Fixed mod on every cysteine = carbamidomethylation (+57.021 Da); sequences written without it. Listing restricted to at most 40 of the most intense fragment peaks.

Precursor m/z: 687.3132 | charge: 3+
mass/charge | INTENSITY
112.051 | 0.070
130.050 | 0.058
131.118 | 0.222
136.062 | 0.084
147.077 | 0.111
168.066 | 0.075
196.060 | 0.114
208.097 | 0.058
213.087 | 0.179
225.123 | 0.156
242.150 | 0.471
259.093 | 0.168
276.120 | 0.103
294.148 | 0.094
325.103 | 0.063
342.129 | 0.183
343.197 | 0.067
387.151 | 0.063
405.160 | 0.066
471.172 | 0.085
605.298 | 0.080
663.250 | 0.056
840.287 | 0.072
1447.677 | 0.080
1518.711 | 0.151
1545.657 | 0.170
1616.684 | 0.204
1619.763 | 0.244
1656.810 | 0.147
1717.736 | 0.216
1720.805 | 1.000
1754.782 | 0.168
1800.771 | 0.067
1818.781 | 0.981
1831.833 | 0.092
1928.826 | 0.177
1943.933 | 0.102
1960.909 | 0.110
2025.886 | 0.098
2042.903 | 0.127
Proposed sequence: LQTTADEAGDNLKS(+79.97)LEM(+15.99)K - probable, 90%
Chemical formula: C81H139N22O36PS; Monoisotopic mass: 2058.9181 Da; Mass error: -0.1 ppm; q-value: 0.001; Species: Exaiptasia diaphana; Stretches of unproven order: L1-Q2, D6-E16, M17-K18
What each peak is: 225.12 [b2-NH3] | 242.15 [b2] | 294.15 [y2] | 343.20 [b3] | 387.15 [int. ADEA] | 605.30 [y5-H3PO4] | 1447.68 [y13-H3PO4] | 1518.71 [y14-H3PO4] | 1545.66 [y13] | 1616.68 [y14] | 1717.74 [y15] | 1720.81 [y16-H3PO4] | 1754.78 [y16-CH4SO] | 1800.77 [y16-H2O] | 1818.78 [y16] | 1928.83 [y17-H2O]

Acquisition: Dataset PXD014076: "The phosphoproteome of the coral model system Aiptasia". The sample is from Exaiptasia diaphana. Sample conditions: material: whole anemones; extract: TiO2 phosphopeptide enrichment after high pH fractionation. For digestion, trypsin was used. Charge deconvolution was applied to those fragments whose charge was readable.